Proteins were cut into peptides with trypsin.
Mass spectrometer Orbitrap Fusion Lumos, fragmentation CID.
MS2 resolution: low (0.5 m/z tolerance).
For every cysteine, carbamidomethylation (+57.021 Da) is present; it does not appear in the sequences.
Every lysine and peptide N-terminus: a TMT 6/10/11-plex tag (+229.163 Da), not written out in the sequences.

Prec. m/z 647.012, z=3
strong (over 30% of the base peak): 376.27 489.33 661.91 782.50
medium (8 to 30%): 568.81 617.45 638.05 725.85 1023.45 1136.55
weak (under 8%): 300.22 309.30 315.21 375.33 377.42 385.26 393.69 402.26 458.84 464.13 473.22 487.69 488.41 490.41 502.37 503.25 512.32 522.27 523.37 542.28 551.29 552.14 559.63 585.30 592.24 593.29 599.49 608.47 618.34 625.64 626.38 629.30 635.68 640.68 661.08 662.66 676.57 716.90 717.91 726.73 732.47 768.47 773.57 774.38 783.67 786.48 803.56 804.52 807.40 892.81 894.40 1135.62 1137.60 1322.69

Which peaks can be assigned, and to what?
376.27 [y1 +K], 489.33 [y2 +I], 617.45 [y3 +Q], 803.56 [y4 +W], 402.26 [y4 2+], 458.84 [y5 2+ +L], 523.37 [y6 2+ +E], 807.40 [b5], 894.40 [b6 +S], 1023.45 [b7 +E], 512.32 [b7 2+], 1136.55 [b8 +L], 568.81 [b8 2+], 1322.69 [b9 +W], 661.91 [b9 2+], 782.50 [b11 2+ +QI], 786.48 [y4-NH3], 608.47 [y8-H2O 2+], 503.25 [b7-H2O 2+], 773.57 [b11-H2O 2+], 725.85 [b10 2+ or y10 2+], 377.42 [y1 13C], 618.34 [y3 13C], 804.52 [y4 13C], 1137.60 [b8 13C]

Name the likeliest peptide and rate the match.
EMSETSELWQIK
ID confidence: confident
Alternatives: -

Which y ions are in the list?
y1, y2, y3, y4, y5 and y6.

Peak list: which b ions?
b5, b6, b7, b8, b9 and b11.

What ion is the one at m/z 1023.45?
At m/z 1023.45: b7, corresponding to the first 7 residues (EMSETSE), charge 1+.

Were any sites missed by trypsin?
Count: 0.